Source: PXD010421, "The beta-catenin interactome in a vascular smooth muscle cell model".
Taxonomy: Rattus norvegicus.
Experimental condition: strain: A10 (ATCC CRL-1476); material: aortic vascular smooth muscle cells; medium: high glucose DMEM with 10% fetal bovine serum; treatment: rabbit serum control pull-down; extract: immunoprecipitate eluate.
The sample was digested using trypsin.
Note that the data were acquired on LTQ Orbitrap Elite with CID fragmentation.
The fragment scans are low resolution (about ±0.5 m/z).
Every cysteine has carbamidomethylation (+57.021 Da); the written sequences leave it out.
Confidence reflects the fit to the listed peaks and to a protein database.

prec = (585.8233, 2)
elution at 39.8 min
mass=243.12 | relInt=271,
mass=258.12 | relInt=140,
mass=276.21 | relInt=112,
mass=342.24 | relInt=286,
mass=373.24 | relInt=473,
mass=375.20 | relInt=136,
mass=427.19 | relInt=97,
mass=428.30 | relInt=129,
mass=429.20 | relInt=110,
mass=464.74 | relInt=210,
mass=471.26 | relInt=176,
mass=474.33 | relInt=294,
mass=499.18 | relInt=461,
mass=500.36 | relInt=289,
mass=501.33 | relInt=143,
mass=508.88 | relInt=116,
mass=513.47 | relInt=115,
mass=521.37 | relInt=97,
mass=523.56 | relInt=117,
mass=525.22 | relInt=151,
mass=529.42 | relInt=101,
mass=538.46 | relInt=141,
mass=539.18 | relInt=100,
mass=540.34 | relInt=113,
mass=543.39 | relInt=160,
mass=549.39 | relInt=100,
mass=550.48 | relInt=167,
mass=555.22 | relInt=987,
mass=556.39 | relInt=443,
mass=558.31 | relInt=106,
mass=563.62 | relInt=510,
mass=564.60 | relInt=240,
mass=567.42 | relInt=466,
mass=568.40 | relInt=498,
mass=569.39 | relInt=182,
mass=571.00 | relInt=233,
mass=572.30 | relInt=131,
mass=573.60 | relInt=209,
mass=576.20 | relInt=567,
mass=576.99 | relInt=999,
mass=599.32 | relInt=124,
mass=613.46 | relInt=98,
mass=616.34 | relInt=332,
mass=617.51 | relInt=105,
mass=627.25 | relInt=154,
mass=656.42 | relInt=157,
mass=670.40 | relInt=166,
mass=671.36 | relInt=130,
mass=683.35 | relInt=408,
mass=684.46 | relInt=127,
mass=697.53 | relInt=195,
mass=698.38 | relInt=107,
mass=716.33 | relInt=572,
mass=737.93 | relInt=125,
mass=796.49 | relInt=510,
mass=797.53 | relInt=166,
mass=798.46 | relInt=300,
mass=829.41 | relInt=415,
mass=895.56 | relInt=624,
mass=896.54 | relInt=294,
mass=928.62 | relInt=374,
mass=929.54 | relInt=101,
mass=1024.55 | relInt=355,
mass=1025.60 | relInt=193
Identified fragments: none made
Putative IDs: unknown